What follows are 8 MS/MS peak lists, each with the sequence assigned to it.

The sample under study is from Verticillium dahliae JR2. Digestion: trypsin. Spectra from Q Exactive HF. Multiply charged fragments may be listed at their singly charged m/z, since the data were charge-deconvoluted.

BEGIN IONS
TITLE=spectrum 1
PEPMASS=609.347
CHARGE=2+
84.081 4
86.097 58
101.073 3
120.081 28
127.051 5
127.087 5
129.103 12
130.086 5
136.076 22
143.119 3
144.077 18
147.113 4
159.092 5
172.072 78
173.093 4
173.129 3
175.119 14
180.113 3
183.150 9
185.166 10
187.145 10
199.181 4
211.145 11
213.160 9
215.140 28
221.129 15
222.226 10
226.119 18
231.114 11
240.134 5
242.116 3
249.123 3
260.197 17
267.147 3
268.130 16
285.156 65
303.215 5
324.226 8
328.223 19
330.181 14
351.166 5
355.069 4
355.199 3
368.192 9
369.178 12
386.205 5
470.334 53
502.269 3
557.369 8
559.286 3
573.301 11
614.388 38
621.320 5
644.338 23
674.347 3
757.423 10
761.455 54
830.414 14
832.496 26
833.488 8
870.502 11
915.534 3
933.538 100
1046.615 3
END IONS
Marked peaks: immonium K-NH3 at 84.081 | immonium L/I at 86.097 | immonium F at 120.081 | y1-H2O+ at 129.103 | y1-NH3+ at 130.086 | a2+ at 144.077 | y1+ at 147.113 | b2+ at 172.072 | internal TA at 173.093 | internal PI-CO at 183.150 | internal IT-CO at 187.145 | internal PI at 211.145 | internal IT at 215.140 | internal GSP at 242.116 | y2+ at 260.197 | b3-H2O+ at 267.147 | b3-NH3+ at 268.130 | b3+ at 285.156 | internal PII at 324.226 | internal GSPI at 355.199 | b4-H2O+ at 368.192 | b4-NH3+ at 369.178 | b4+ at 386.205 | y4+ at 470.334 | y5+ at 557.369 | y6+ at 614.388 | y7+ at 761.455 | y8+ at 832.496 | y9-H2O+ at 915.534 | y9+ at 933.538
First choice: NGITAFGSPIIK
Conf.: high
Close rivals: none found
Chemical formula: C56H92N14O16
Cleavages seen: 9 of 11
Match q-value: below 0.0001

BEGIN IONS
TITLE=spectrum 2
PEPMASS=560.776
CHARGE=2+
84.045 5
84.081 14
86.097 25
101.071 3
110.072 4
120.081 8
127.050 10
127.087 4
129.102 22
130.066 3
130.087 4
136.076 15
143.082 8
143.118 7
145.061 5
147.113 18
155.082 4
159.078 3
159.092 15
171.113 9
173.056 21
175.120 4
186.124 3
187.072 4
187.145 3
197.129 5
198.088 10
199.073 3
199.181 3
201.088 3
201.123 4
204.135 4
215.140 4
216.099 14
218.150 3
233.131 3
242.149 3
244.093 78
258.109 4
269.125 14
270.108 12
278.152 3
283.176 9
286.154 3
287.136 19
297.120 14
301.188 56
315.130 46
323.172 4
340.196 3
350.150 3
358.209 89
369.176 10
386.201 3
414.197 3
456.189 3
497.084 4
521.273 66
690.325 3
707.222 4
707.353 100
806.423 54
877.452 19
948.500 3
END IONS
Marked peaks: immonium K-NH3 at 84.081 | internal GP-CO at 127.087 | y1-H2O+ at 129.102 | y1-NH3+ at 130.087 | immonium Y at 136.076 | internal AA at 143.082 | internal AV-CO at 143.118 | a2+ at 145.061 | y1+ at 147.113 | internal GP at 155.082 | internal DA-CO at 159.078 | immonium W at 159.092 | internal AV at 171.113 | b2+ at 173.056 | y2-H2O+ at 186.124 | internal DA at 187.072 | y2+ at 204.135 | a3+ at 216.099 | internal AAV at 242.149 | b3+ at 244.093 | internal DAA at 258.109 | y3-H2O+ at 283.176 | internal VW at 286.154 | a4+ at 287.136 | b4-H2O+ at 297.120 | y3+ at 301.188 | b4+ at 315.130 | y4-H2O+ at 340.196 | internal WY at 350.150 | y4+ at 358.209 | b5+ at 414.197 | y5+ at 521.273 | y6-NH3+ at 690.325 | y6+ at 707.353 | y7+ at 806.423 | y8+ at 877.452 | y9+ at 948.500
First choice: GDAAVWYGPGK
Conf.: high
Close rivals: none found
Chemical formula: C52H73N13O15
Cleavages seen: 9 of 10
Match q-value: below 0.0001

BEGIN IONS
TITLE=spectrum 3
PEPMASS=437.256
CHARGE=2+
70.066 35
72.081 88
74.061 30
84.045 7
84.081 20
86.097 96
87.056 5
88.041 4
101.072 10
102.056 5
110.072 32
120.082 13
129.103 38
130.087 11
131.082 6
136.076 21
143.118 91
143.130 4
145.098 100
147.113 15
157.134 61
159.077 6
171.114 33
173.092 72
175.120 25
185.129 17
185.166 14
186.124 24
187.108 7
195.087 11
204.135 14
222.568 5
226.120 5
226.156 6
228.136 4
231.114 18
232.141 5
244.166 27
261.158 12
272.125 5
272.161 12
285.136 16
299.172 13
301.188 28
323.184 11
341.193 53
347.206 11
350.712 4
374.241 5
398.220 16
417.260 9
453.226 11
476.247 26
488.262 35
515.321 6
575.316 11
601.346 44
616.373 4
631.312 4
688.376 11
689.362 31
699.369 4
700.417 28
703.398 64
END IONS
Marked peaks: immonium P at 70.066 | immonium V at 72.081 | immonium T at 74.061 | immonium K-NH3 at 84.081 | immonium L/I at 86.097 | y1-H2O+ at 129.103 | y1-NH3+ at 130.087 | a2+ at 143.118 | y1+ at 147.113 | b2+ at 171.114 | y2-H2O+ at 226.156 | y2+ at 244.166 | y3+ at 301.188 | y5+ at 515.321 | y6+ at 616.373 | y7+ at 703.398
First choice: AVSTTLGPK
Conf.: fairly high
Close rivals: none found
Chemical formula: C38H68N10O13
Cleavages seen: 6 of 8
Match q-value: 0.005
Apparently also in the isolation window: TAVLFHGK [z=2] - b2+ at 173.092 | y2+ at 204.135 | b3+ at 272.161 | y3+ at 341.193 | y4+ at 488.262 | y5+ at 601.346 | y6+ at 700.417

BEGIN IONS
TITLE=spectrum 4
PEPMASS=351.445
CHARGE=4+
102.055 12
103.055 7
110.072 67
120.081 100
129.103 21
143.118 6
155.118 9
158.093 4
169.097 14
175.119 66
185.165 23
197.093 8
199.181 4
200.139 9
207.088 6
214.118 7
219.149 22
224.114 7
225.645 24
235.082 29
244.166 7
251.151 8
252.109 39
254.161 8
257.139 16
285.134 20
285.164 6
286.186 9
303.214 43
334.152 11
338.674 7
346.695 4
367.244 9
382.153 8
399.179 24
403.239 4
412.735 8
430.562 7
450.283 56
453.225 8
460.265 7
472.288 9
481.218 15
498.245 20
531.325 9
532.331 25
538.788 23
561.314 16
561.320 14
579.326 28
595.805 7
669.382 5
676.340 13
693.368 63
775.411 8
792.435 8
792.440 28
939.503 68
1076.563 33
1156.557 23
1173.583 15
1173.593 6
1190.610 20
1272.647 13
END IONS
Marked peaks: immonium E at 102.055 | immonium H at 110.072 | immonium F at 120.081 | y1-NH3+ at 158.093 | y1+ at 175.119 | a2+ at 185.165 | internal VN at 214.118 | internal NH-CO at 224.114 | y3++ at 225.645 | internal NH at 252.109 | internal HF-CO at 257.139 | internal HF at 285.134 | y2-NH3+ at 286.186 | y2+ at 303.214 | y5-NH3++ at 338.674 | b6-H2O++ at 346.695 | internal NHF at 399.179 | y10+++ at 430.562 | y3+ at 450.283 | internal VNHF at 498.245 | y8++ at 538.788 | y4-H2O+ at 561.314 | y4+ at 579.326 | y9++ at 595.805 | y5-NH3+ at 676.340 | y5+ at 693.368 | y6-NH3+ at 775.411 | y6+ at 792.435 | y7+ at 939.503 | y8+ at 1076.563 | y9-NH3+ at 1173.583 | y9+ at 1190.610 | y10-NH3+ at 1272.647
First choice: LVNHFVNEFKR
Conf.: high
Close rivals: none found
Chemical formula: C65H99N19O16
Cleavages seen: 10 of 10
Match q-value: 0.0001

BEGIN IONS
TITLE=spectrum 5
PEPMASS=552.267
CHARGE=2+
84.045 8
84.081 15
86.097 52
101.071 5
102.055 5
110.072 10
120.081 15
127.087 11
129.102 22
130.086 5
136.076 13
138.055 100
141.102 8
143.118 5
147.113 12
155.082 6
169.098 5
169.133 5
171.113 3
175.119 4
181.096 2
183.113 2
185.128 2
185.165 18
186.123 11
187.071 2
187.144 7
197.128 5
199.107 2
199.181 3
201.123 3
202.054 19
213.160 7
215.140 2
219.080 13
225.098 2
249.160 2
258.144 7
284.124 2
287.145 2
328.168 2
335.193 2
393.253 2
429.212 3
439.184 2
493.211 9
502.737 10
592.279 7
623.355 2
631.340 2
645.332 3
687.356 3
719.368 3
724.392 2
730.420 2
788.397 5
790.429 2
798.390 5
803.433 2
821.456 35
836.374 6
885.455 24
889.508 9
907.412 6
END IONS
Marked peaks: immonium K-NH3 at 84.081 | immonium F at 120.081 | y1-H2O+ at 129.102 | y1-NH3+ at 130.086 | y1+ at 147.113 | b2-CH4SO+ at 155.082 | b2+ at 219.080 | y3+ at 393.253 | y5-CH4SO+ at 623.355 | y5+ at 687.356 | y6+ at 788.397 | y7-CH4SO+ at 821.456 | y7+ at 885.455
First choice: AM[Oxidation]PTFM[Oxidation]VFK
Conf.: fairly high
Close rivals: none found
Chemical formula: C51H78N10O13S2
Cleavages seen: 5 of 8
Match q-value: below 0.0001

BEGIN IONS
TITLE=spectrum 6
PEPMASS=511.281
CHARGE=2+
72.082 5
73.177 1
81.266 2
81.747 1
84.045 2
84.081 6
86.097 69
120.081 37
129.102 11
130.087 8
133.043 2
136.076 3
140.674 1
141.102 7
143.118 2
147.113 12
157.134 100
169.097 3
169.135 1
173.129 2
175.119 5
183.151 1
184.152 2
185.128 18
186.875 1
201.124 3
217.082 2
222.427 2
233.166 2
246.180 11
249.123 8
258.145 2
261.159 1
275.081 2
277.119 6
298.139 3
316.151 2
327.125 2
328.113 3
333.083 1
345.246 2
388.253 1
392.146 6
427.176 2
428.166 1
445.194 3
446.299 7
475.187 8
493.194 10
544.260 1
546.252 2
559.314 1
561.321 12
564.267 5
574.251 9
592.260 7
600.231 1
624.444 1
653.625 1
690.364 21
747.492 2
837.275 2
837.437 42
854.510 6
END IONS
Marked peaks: immonium V at 72.082 | immonium E-H2O at 84.045 | immonium K-NH3 at 84.081 | immonium L/I at 86.097 | immonium F at 120.081 | y1-H2O+ at 129.102 | y1-NH3+ at 130.087 | y1+ at 147.113 | a2+ at 157.134 | internal TV-CO at 173.129 | b2+ at 185.128 | internal TV at 201.124 | internal DT at 217.082 | internal IF-CO at 233.166 | y2+ at 246.180 | internal FE-CO at 249.123 | internal IF at 261.159 | internal FE at 277.119 | internal DTV-H2O at 298.139 | internal DTV at 316.151 | y3+ at 345.246 | internal FED at 392.146 | internal EDTV at 445.194 | y4+ at 446.299 | internal FEDT at 493.194 | y5+ at 561.321 | y6+ at 690.364 | y7+ at 837.437
First choice: AIFEDTVVK
Conf.: high
Close rivals: none found
Chemical formula: C47H76N10O15
Cleavages seen: 7 of 8
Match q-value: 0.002

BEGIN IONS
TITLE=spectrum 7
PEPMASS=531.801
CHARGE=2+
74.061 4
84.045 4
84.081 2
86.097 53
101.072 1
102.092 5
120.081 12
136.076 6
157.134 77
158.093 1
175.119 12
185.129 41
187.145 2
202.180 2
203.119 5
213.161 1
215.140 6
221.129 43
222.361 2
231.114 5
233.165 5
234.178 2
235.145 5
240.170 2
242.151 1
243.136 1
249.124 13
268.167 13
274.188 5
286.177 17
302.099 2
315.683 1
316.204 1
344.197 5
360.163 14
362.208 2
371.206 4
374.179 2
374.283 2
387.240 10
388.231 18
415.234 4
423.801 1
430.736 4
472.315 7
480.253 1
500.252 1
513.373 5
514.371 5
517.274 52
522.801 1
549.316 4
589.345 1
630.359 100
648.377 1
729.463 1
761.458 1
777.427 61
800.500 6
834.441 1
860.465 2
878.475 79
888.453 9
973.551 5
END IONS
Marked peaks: immonium T at 74.061 | immonium E-H2O at 84.045 | immonium L/I at 86.097 | immonium F at 120.081 | a2+ at 157.134 | y1-NH3+ at 158.093 | y1+ at 175.119 | b2+ at 185.129 | internal LT-CO at 187.145 | internal LT at 215.140 | internal TF-CO at 221.129 | internal TF-H2O at 231.114 | internal LE at 243.136 | internal TF at 249.124 | b3-H2O+ at 268.167 | y2+ at 274.188 | b3+ at 286.177 | y5++ at 315.683 | internal LTF-H2O at 344.197 | internal LTF at 362.208 | y3-NH3+ at 371.206 | y3+ at 388.231 | b4-H2O+ at 415.234 | y7-H2O++ at 430.736 | y4-NH3+ at 500.252 | y4+ at 517.274 | parent-H2O++ at 522.801 | y5+ at 630.359 | y6+ at 777.427 | y7-H2O+ at 860.465 | y7+ at 878.475 | y8-H2O+ at 973.551
First choice: ALTFLENVR
Conf.: high
Close rivals: none found
Chemical formula: C48H79N13O14
Cleavages seen: 7 of 8
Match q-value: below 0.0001

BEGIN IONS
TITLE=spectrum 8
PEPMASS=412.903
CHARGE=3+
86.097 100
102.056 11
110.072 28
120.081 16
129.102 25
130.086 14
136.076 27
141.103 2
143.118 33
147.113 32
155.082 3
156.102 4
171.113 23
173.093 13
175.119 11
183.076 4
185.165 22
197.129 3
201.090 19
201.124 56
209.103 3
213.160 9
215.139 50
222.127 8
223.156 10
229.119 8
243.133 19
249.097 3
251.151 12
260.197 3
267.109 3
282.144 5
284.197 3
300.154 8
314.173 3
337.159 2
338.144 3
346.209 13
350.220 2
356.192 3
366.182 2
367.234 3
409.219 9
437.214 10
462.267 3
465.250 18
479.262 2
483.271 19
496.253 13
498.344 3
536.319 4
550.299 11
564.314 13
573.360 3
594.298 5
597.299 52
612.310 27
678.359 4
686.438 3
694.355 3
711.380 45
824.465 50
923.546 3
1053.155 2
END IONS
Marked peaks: immonium L/I at 86.097 | immonium E at 102.056 | immonium H at 110.072 | y1-H2O+ at 129.102 | y1-NH3+ at 130.086 | internal AV-CO at 143.118 | y1+ at 147.113 | internal AV at 171.113 | internal VL-CO at 185.165 | internal VE-CO at 201.124 | internal HA at 209.103 | internal VL at 213.160 | a2+ at 215.139 | internal VE at 229.119 | b2+ at 243.133 | internal EH-H2O at 249.097 | internal EH at 267.109 | internal EAV-H2O at 282.144 | internal AVL at 284.197 | internal EAV at 300.154 | b3+ at 314.173 | internal HAQ at 337.159 | internal EHA at 338.144 | y3+ at 346.209 | y6++ at 356.192 | internal VEHA at 437.214 | y8++ at 462.267 | internal LVEH at 479.262 | y4+ at 483.271 | y5-H2O+ at 594.298 | y5+ at 612.310 | y6-NH3+ at 694.355 | y6+ at 711.380 | y7+ at 824.465 | y8+ at 923.546
First choice: LEAVLVEHAQK
Conf.: high
Close rivals: none found
Chemical formula: C55H93N15O17
Cleavages seen: 8 of 10
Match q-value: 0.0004